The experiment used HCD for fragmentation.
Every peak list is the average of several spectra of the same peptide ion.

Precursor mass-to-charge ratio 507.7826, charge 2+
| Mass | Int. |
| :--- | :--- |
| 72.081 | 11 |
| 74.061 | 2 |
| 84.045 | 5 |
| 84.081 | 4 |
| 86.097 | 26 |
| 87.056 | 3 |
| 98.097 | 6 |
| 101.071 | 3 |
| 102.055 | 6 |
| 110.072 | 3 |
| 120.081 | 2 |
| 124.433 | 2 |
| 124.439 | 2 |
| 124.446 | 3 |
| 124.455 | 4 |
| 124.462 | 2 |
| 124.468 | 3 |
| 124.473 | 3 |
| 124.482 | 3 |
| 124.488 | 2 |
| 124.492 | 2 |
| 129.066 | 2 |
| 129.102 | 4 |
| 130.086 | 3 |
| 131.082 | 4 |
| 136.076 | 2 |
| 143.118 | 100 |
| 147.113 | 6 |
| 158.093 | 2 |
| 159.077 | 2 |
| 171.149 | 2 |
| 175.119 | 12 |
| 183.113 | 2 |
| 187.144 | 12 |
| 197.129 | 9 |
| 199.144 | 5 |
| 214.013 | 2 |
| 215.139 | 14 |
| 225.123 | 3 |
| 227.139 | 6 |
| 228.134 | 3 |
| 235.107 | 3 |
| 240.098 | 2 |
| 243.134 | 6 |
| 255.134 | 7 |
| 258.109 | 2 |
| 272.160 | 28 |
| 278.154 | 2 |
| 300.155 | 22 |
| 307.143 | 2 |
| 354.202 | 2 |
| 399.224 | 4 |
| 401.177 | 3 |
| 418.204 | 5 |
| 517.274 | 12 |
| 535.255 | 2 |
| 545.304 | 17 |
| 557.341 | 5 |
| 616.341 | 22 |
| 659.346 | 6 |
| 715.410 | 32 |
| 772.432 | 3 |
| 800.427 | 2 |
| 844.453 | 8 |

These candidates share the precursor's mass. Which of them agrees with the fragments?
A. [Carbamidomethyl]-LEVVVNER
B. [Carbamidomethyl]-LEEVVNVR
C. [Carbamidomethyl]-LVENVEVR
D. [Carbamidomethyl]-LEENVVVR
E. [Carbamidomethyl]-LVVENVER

A; [Carbamidomethyl]-LEVVVNER. b and y ions that find a matching peak: 8 for A, 4 for B, 4 for C, 4 for D and 3 for E.

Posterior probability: 0.95
Ions assigned:
a1	143.118
y6	715.410
a2	272.160
imm. L/I	86.097
b2	300.155
y5	616.341
y1	175.119
y4	517.274
imm. V	72.081
y7	844.453
imm. E	102.055
internal-VV	199.144
imm. E-H2O	84.045
y3	418.204
b3	399.224
imm. N	87.056
y3-NH3	401.177
internal-VV-CO	171.149
y1-NH3	158.093